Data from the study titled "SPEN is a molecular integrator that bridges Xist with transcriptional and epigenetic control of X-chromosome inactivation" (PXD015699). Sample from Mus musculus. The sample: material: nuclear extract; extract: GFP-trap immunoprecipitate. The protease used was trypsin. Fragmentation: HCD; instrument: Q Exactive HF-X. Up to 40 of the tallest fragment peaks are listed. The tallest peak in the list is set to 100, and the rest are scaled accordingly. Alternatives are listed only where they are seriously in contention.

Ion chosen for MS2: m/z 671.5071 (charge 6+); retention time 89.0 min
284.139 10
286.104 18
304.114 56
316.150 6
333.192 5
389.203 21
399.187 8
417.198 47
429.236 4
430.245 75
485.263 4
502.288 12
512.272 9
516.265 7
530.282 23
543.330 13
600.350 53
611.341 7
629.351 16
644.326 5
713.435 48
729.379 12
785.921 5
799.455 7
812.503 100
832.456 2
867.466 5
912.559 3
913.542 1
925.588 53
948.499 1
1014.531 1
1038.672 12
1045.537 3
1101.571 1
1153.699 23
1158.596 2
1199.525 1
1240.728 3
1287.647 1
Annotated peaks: y12²⁺ 644.326, y14²⁺ 729.379, y15²⁺ 785.921, b8 832.456, y10 1101.571, y11 1158.596, y12 1287.647
Proposed sequence: ALKDFVASIDATYAKQYEEFYIGLEGSFGSKHVSPR
Match probability: 60%
Neutral mass: 4022.999 Da
Likely interfering peptide: TSDLIVLGLPWK, charge 2, m/z 671.39; its peaks: b3 304.114, y2 333.192, b4 417.198, y3 430.245, b5 530.282, y4 543.330, y5 600.350, b6 629.351, y6 713.435, b8 799.455, y7 812.503, y8 925.588, y9 1038.672, y10 1153.699, y11 1240.728